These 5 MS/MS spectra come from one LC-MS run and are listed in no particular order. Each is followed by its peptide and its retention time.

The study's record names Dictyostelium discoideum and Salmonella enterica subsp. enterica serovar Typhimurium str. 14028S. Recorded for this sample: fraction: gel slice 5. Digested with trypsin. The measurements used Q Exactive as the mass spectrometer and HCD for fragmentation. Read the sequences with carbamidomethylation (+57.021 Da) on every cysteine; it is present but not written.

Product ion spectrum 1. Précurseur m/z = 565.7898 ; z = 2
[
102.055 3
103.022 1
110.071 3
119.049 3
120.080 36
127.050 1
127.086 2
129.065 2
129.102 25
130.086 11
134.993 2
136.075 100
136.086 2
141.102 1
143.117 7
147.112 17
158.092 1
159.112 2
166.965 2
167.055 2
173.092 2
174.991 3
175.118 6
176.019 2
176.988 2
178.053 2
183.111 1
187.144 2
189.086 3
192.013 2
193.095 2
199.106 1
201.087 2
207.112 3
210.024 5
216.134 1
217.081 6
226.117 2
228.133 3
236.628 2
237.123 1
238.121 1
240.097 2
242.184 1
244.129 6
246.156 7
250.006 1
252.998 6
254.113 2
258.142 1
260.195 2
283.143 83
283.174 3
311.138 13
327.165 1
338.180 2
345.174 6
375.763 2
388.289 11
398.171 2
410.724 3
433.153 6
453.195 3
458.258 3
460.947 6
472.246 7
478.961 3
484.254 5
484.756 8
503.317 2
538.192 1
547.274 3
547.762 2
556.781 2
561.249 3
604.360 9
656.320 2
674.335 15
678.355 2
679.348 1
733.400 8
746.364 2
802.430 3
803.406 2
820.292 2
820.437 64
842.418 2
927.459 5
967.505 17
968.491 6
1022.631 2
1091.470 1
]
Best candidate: YFSETDKIK, 99%
Labelled peaks: y1 = 147.11, y2 = 260.20, y3 = 388.29, y4 = 503.32, y5 = 604.36, y6 = 733.40, y7 = 820.44, y7^2 = 410.72, y8 = 967.51, y8^2 = 484.25, b2 = 311.14, b3 = 398.17, y1-H2O = 129.10, y1-NH3 = 130.09, y2-H2O = 242.18, y7-H2O = 802.43, y7-NH3 = 803.41, a2 = 283.14, prec-H2O^2 = 556.78, int(SE-CO) = 189.09, int(DK-CO) = 216.13, int(SE) = 217.08, int(DK) = 244.13, int(TDK-H2O) = 327.17, int(TDK) = 345.17, int(SETD) = 433.15, int(TDKI) = 458.26, imm E = 102.06, imm F = 120.08, imm Y = 136.08
Elution time: 8.4 minutes

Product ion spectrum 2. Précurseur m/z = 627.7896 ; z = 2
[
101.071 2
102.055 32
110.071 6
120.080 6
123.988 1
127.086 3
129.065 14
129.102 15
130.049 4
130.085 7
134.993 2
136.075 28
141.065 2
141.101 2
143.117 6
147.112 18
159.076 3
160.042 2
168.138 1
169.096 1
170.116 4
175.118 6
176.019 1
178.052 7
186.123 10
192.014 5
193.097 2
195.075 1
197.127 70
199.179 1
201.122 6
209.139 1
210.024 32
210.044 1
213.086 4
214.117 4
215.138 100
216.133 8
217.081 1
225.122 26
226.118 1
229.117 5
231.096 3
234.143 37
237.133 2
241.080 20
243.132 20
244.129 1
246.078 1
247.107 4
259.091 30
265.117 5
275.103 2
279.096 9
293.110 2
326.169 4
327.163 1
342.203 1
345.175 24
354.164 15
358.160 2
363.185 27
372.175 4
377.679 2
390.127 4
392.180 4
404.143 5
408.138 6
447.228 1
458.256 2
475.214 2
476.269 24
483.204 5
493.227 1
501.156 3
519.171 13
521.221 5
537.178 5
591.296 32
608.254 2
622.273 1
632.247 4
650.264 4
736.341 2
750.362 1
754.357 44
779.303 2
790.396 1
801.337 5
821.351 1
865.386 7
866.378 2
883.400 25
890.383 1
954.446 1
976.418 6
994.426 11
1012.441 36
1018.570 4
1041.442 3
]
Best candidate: EIEEYDIESK, 99%
Labelled peaks: y1 = 147.11, y2 = 234.14, y3 = 363.19, y4 = 476.27, y5 = 591.30, y6 = 754.36, y6^2 = 377.68, y7 = 883.40, y8 = 1012.44, b2 = 243.13, b3 = 372.18, b6 = 779.30, y1-H2O = 129.10, y1-NH3 = 130.09, y2-H2O = 216.13, y3-H2O = 345.18, y4-H2O = 458.26, y6-H2O = 736.34, y7-H2O = 865.39, y7-NH3 = 866.38, y8-H2O = 994.43, b2-H2O = 225.12, b3-H2O = 354.16, b4-H2O = 483.20, a1 = 102.06, a2 = 215.14, int(DI-CO) = 201.12, int(ES) = 217.08, int(DI) = 229.12, int(EE-CO) = 231.10, int(EE-H2O) = 241.08, int(EE) = 259.09, int(EY-CO) = 265.12, int(EY-H2O) = 275.10, int(YD) = 279.10, int(EY) = 293.11, int(DIE) = 358.16, int(EYD-H2O) = 390.13, int(YDI) = 392.18, int(EYD) = 408.14, int(EYDI) = 521.22, int(EEYD) = 537.18, imm Y = 136.08
Elution time: 10.2 minutes

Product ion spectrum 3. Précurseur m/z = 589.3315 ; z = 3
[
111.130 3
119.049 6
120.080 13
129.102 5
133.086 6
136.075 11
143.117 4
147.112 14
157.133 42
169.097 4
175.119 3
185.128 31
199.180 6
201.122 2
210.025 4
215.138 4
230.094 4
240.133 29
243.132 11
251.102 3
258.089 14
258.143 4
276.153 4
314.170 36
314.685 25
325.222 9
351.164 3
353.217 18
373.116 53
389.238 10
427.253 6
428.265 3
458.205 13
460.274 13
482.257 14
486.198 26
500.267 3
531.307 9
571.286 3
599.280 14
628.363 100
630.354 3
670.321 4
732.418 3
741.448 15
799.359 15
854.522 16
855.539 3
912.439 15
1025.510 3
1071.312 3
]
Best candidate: ALEIPCDILIPAALEK, 99%
Labelled peaks: y1 = 147.11, y2 = 276.15, y3 = 389.24, y4 = 460.27, y5 = 531.31, y6 = 628.36, y6^2 = 314.69, y7 = 741.45, y8 = 854.52, b2 = 185.13, b3 = 314.17, b4 = 427.25, b7 = 799.36, b8 = 912.44, y1-H2O = 129.10, y2-H2O = 258.14, a2 = 157.13, int(PA) = 169.10, int(LE-CO) = 215.14, int(PC-CO) = 230.09, int(PAA) = 240.13, int(LE) = 243.13, int(PC) = 258.09, int(IPAA) = 353.22, int(PCD) = 373.12, int(PAALE) = 482.26, int(IPCD) = 486.20, int(PCDIL) = 599.28
Elution time: 21.5 minutes

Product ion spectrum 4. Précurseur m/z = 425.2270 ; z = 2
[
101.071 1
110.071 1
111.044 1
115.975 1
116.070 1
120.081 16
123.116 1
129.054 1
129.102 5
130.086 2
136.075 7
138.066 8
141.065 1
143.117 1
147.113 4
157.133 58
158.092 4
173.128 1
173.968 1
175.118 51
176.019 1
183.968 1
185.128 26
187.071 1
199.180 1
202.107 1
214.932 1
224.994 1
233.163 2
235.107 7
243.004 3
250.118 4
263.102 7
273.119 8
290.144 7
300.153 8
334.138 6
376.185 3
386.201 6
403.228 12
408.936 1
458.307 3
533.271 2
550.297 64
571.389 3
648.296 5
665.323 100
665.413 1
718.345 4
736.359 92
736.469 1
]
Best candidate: IADFLDR, 99%
Labelled peaks: y1 = 175.12, y2 = 290.14, y3 = 403.23, y4 = 550.30, y5 = 665.32, y6 = 736.36, b2 = 185.13, b3 = 300.15, y1-NH3 = 158.09, y2-NH3 = 273.12, y3-NH3 = 386.20, y4-NH3 = 533.27, y5-NH3 = 648.30, y6-H2O = 718.35, a2 = 157.13, int(AD) = 187.07, int(DF-CO) = 235.11, int(DF) = 263.10, int(ADF) = 334.14, int(DFL) = 376.19, imm F = 120.08
Elution time: 12.2 minutes

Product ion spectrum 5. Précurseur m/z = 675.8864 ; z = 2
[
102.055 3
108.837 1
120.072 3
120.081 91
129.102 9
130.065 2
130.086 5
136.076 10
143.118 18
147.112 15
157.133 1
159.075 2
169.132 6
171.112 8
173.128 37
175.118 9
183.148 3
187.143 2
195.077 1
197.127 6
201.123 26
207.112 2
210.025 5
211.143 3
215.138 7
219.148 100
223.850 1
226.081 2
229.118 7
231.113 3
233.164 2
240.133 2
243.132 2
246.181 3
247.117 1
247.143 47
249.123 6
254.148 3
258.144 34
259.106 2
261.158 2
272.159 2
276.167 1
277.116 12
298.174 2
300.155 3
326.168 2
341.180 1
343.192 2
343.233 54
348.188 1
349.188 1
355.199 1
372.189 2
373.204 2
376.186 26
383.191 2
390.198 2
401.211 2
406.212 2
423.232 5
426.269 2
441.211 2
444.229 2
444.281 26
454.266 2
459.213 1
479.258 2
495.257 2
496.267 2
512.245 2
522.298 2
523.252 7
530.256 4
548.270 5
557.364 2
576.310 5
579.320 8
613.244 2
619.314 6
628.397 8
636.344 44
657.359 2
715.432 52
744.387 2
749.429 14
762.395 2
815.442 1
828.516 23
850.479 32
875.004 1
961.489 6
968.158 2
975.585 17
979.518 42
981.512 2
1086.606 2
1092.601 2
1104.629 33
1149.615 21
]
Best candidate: FVEFISAITPVK, 99%
Labelled peaks: y1 = 147.11, y2 = 246.18, y3 = 343.23, y4 = 444.28, y5 = 557.36, y6 = 628.40, y7 = 715.43, y8 = 828.52, y9 = 975.59, y10 = 1104.63, b2 = 247.14, b3 = 376.19, b4 = 523.25, y1-H2O = 129.10, y1-NH3 = 130.09, y4-H2O = 426.27, y10-H2O = 1086.61, a2 = 219.15, a3 = 348.19, a4 = 495.26, int(SA) = 159.08, int(PV-CO) = 169.13, int(IS-CO) = 173.13, int(IT-CO) = 187.14, int(PV) = 197.13, int(IS) = 201.12, int(IT) = 215.14, int(VE) = 229.12, int(FI-CO) = 233.16, int(EF-CO) = 249.12, int(ISA-H2O) = 254.15, int(EF-H2O) = 259.11, int(FI) = 261.16, int(ISA) = 272.16, int(EF) = 277.12, int(TPV) = 298.17, int(EFI-H2O) = 372.19, int(SAIT) = 373.20, int(EFI) = 390.20, imm E = 102.06, imm F = 120.08
Elution time: 18.4 minutes